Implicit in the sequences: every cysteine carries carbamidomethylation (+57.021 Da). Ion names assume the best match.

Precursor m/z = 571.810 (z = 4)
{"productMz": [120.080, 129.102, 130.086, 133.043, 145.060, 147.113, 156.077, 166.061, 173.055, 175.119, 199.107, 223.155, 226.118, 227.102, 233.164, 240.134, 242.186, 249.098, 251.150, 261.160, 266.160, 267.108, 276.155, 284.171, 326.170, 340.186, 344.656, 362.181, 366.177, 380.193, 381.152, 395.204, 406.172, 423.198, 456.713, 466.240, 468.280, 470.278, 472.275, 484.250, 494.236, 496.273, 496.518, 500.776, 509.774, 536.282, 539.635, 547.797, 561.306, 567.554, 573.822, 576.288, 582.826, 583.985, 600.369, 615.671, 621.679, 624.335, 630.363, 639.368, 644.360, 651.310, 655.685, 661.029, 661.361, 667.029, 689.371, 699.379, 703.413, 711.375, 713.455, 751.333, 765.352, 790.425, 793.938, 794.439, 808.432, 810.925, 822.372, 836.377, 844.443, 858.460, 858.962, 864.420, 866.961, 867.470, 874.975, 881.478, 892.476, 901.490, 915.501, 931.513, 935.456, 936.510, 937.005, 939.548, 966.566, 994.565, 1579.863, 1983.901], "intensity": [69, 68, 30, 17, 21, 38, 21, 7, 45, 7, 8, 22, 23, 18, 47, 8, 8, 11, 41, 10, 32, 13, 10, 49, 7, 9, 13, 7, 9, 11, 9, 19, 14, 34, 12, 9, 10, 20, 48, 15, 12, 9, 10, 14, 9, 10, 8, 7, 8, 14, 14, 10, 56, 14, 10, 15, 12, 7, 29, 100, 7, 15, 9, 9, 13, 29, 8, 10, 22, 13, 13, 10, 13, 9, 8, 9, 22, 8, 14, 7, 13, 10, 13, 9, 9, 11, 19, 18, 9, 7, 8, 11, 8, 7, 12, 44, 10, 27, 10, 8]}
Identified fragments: {"639.368": "y12^2", "129.102": "y1-18", "582.826": "y11^2", "284.171": "y2", "173.055": "b1", "147.113": "y1", "423.198": "b3", "266.160": "y2-18", "130.086": "y1-17", "667.029": "y18^3", "630.363": "y12-18^2", "703.413": "y13^2", "808.432": "y8", "145.060": "a1", "395.204": "a3", "874.975": "y16^2", "484.250": "y4", "651.310": "b5", "567.554": "precursor-17^4", "573.822": "y11-18^2", "765.352": "b6", "844.443": "b15^2", "711.375": "y7", "937.005": "b17^2 13C", "931.513": "y17^2", "536.282": "b4", "366.177": "HLD internal", "892.476": "b16-17^2", "466.240": "y4-18", "790.425": "y8-18", "936.510": "b17^2"}
Possible peptides:
1. (carb)-ELHLDNNKLTRVPGGLAEHK - firm, 99%
Modifications: carbamylation on the N-terminus; Elemental formula: C98H162N32O31; Calculated mass: 2283.2084 Da; Intensity explained: 45%; Source protein: Decorin (DCN, P07585); Protein positions: 273-292; Taxon: Homo sapiens; Order taken from the database: T10-V12

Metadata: The biological source of the sample is Homo sapiens. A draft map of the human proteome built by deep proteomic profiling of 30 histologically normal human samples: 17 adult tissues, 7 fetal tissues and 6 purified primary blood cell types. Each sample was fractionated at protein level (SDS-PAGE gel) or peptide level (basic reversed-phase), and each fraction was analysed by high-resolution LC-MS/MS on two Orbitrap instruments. The sample: clinical group: histologically normal; time: fetal; material: testis; extract: basic reversed-phase peptide fractionation; method: basic reversed-phase fractionation, LTQ Orbitrap Elite; fraction: 06. Proteins were subjected to digestion with trypsin. The method of fragmentation was HCD.